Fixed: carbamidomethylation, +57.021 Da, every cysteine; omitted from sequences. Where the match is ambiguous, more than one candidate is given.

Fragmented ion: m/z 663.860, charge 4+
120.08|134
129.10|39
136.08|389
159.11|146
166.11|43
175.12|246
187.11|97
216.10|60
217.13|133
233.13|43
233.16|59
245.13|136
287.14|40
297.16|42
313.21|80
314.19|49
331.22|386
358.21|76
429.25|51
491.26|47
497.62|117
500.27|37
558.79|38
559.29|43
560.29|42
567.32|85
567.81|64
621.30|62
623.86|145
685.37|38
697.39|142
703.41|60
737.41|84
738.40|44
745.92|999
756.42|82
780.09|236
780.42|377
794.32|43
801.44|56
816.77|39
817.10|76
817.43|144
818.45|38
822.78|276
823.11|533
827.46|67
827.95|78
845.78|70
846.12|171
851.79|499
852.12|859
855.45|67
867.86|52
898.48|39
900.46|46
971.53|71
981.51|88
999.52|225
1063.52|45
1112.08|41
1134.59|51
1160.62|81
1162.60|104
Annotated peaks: 120.08 (F immonium), 136.08 (Y immonium), 159.11 (a2), 166.11 (y2++), 175.12 (y1), 187.11 (b2), 216.10 (int SQ), 217.13 (int PF-CO), 245.13 (int PF), 287.14 (int SQA), 297.16 (b3-H2O), 313.21 (y2-H2O), 314.19 (y2-NH3), 331.22 (y2), 358.21 (int PFL), 429.25 (int PFLA), 491.26 (b9-H2O++), 497.62 (y12+++), 500.27 (b9++), 560.29 (int PFLAM), 567.32 (y9++), 623.86 (y10++), 697.39 (y11++), 737.41 (y12-NH3++), 745.92 (y12++), 756.42 (y18+++), 780.09 (y19+++), 780.42 (y19+++ isotope), 801.44 (y6-NH3), 822.78 (y20+++), 823.11 (y20+++ isotope), 827.46 (y13++), 851.79 (y21+++), 852.12 (y21+++ isotope), 898.48 (b8), 971.53 (a9), 981.51 (b9-H2O), 999.52 (b9), 1134.59 (a10), 1160.62 (y19-H2O++), 1162.60 (b10)
Sequence: VSQALRENTYPFLAMIMLKDRR
Certainty: 0.99
Modified residues: none | Elemental formula: C117H194N34O32S2 | Calculated mass: 2651.4040 Da | Explained intensity: 84% | Bond coverage: 12 of 21 | Taxon: Homo sapiens | Order taken from the database: L5-N8, A14-D20

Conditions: The sample is from Homo sapiens. The sample was digested using trypsin. Fragmentation used: HCD.